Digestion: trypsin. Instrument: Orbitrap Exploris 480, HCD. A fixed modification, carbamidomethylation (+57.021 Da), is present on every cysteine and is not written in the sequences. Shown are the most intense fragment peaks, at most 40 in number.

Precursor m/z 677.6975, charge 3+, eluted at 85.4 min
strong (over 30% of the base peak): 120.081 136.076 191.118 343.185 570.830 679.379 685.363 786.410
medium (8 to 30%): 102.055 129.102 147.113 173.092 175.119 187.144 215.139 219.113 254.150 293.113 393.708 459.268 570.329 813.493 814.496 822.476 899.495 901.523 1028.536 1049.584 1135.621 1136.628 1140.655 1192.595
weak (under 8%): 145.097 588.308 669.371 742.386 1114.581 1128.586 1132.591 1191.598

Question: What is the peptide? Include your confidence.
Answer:
1. ATVGPTVTLYEITPEQGVR (high, 99%)

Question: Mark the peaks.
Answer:
- 685.363: y6
- 786.410: y7
- 136.076: Y immonium
- 343.185: y6++
- 899.495: y8
- 215.139: int(TL)
- 173.092: b2
- 102.055: E immonium
- 187.144: int(TL-CO)
- 1028.536: y9
- 175.119: y1
- 393.708: y7++
- 459.268: y4
- 1192.595: y10 isotope
- 254.150: b3-H2O
- 822.476: b9-H2O
- 293.113: int(YE)
- 1132.591: b11
- 1191.598: y10
- 588.308: y5
- 145.097: a2
- 1114.581: b11-H2O

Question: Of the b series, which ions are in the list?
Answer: b2 and b11.